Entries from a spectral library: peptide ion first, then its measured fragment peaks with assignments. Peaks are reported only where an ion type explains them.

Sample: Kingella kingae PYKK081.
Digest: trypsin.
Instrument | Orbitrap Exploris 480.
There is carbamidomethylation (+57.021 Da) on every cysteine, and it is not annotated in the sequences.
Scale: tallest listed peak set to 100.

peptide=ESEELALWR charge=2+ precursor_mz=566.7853
175.119(47) <y1+>
199.072(47) <b2-H2O+>
361.201(56) <y2+>
545.322(100) <y4+>
658.405(93) <y5+>
787.452(57) <y6+>
Estimated confidence: secure